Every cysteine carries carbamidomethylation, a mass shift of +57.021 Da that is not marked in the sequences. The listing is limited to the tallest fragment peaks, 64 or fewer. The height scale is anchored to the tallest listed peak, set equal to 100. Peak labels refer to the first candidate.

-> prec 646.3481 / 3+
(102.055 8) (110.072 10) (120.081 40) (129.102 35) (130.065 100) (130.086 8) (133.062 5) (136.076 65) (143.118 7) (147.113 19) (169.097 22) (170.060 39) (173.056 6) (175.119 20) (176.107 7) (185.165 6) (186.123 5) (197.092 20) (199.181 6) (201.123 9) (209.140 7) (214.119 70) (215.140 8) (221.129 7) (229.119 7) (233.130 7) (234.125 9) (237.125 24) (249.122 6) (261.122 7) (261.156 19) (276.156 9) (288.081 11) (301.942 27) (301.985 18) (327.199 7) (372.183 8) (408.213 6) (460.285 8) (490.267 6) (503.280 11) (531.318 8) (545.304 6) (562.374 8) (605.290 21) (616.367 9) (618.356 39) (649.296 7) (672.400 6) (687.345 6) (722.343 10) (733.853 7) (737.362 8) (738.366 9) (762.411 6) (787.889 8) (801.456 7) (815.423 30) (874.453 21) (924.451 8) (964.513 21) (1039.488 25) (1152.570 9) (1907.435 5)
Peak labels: imm(E) 102.055 | y1-H2O 129.102 | y1-NH3 130.086 | imm(Y) 136.076 | y1 147.113 | y2 261.156 | y4 503.280 | y5 616.367 | b7 801.456 | y7 874.453 | b8 964.513
Sequences that fit:
1. LKGIPYEYVEEILENK (99%)
PTMs: none
Molecular formula: C90H141N19O28
Matched intensity: 22%
Bonds covered: 7 of 15
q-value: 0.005
Precursor neutral mass: 1936.022 Da
Order not shown by the fragments: L1-E7, L13-E14

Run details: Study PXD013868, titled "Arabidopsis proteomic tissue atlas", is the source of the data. The sample comes from Arabidopsis thaliana. Conditions of this sample: strain: Columbia-0; genotype: wild type. The digest was prepared with trypsin. Fragmentation was carried out by HCD, with Q Exactive HF as the instrument.